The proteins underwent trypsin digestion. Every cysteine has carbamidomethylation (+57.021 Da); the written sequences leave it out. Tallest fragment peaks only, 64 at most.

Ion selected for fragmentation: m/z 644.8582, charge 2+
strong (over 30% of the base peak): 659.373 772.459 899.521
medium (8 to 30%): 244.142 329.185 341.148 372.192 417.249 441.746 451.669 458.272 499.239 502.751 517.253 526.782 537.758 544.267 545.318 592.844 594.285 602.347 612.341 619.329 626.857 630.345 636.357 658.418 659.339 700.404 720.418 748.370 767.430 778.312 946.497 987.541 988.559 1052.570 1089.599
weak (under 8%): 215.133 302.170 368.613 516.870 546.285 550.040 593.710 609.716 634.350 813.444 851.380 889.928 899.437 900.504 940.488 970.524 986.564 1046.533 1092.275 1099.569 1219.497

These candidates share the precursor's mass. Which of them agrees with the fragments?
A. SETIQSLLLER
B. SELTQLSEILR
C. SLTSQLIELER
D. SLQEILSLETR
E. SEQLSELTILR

C. Looking at matched b and y ions, we get 1 for A, 0 for B, 9 for C, 1 for D and 0 for E.

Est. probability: 0.99
Fragment ions: 417.25: y3+, 546.29: y4+, 659.37: y5+, 772.46: y6+, 900.50: y7+, 987.54: y8+, 302.17: b3+, 517.25: b5+, 630.35: b6+, 970.52: y8-NH3+, 612.34: b6-H2O+, 602.35: a6+, 636.36: prec-NH3++